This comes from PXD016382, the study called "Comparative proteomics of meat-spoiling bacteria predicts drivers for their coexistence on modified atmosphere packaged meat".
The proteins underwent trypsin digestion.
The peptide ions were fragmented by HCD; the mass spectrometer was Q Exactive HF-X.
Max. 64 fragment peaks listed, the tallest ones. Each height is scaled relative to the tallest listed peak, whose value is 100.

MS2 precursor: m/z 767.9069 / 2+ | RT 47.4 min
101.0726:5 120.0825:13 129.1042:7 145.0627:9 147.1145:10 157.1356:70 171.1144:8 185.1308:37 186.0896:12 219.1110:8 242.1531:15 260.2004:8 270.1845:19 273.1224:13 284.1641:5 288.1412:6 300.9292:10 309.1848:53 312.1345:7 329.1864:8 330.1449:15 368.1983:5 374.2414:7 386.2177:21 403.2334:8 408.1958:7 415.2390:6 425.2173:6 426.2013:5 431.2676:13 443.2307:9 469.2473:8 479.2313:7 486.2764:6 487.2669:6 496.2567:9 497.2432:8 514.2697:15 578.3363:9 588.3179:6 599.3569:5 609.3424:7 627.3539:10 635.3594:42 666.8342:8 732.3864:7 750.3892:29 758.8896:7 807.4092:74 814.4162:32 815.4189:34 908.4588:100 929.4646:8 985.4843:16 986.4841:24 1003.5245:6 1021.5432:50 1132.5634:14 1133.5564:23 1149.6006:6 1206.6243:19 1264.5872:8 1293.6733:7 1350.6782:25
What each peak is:
  147.1145 y1
  260.2004 y2
  374.2414 y3
  431.2676 y4
  578.3363 y5
  635.3594 y6
  750.3892 y7
  807.4092 y8
  908.4588 y9
  1021.5432 y10
  1149.6006 y11
  1206.6243 y12
  1350.6782 y14
  732.3864 y15^2
  185.1308 b2
  242.1531 b3
  329.1864 b4
  514.2697 b6
  627.3539 b7
  129.1042 y1-H2O
  1003.5245 y10-H2O
  666.8342 y14-H2O^2
  368.1983 b5-H2O
  496.2567 b6-H2O
  497.2432 b6-NH3
  609.3424 b7-H2O
  157.1356 a2
  486.2764 a6
  599.3569 a7
  145.0627 int(GS)
  171.1144 int(IG)
  186.0896 int(GQ)
  273.1224 int(SGQ)
  330.1449 int(GSGQ)
  101.0726 imm. Q
  120.0825 imm. F
Proposed peptides: {"AIGSGQLTGN(+0.98)GFGNLK": "99%"}
Chemical formula: C66H107N19O23
Calculated mass: 1533.7787 Da
Precursor mass error: +13.4 ppm
Share of listed intensity explained: 65%
Bond coverage: 15 of 15
Observed mass: 1533.799 Da
Stretches of unproven order: none